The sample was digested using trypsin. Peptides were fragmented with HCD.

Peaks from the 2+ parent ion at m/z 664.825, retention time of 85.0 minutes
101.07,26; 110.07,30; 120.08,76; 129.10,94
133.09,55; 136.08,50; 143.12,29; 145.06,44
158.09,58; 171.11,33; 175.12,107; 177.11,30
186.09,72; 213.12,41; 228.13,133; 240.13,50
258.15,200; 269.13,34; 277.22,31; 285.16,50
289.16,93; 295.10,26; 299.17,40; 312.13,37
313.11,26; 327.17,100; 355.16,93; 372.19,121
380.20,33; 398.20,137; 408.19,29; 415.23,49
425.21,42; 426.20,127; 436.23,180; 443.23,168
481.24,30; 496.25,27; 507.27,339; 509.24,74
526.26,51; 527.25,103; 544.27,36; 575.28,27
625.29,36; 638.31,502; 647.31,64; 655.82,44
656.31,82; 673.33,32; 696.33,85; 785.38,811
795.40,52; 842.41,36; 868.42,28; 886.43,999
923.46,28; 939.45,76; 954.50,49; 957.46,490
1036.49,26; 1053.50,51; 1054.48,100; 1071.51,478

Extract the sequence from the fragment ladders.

For the precursor at m/z 664.825 in charge state 2+, the neutral mass is 1327.635 Da.

With water plus a proton (19.018) as the starting point, the y ladder from the C-terminus reads:
y1 175.12: +156.10 = R
y2 289.16: +114.04 = N
y3 436.23: +147.07 = F
y4 507.27: +71.04 = A
y5 638.31: +131.04 = M
y6 785.38: +147.07 = F
y7 886.43: +101.05 = T
y8 957.46: +71.03 = A
y9 1071.51: +114.05 = N
From the last y ion to the intact peptide (MH+): 257.13 = a gap consistent with A + W, or E + K, or R + T

Beginning at a proton (1.007), read the b ions from the N-terminus:
b2 145.06: +144.05 = a gap consistent with G + S
b3 258.15: +113.09 = L/I
b4 372.19: +114.04 = N
b5 443.23: +71.04 = A
b6 544.27: +101.04 = T

Partial sequence: <gap 144.05>LNATFMAFNR. L stands for leucine or isoleucine, which have the same mass.

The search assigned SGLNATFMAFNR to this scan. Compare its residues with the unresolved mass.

SG weighs 144.053, for the gap of 144.05.
The whole peptide comes to 1327.634 Da, against 1327.635 measured.

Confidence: confident
Assigned peaks:
imm(F): 120.08
GL-CO internal: 143.12
b2: 145.06
y1-NH3: 158.09
GL internal: 171.11
y1: 175.12
NA internal: 186.09
LN internal: 228.13
b3-H2O: 240.13
b3: 258.15
GLN internal: 285.16
y2: 289.16
LNA internal: 299.17
b4-NH3: 355.16
b4: 372.19
a5: 415.23
b5-H2O: 425.21
b5-NH3: 426.20
y3: 436.23
b5: 443.23
y4: 507.27
b6-H2O: 526.26
b6-NH3: 527.25
b6: 544.27
y5: 638.31
parent-H2O^2+: 655.82
parent-NH3^2+: 656.31
b7-H2O: 673.33
y6: 785.38
y7-H2O: 868.42
y7: 886.43
y8-H2O: 939.45
y8: 957.46
y9-H2O: 1053.50
y9-NH3: 1054.48
y9: 1071.51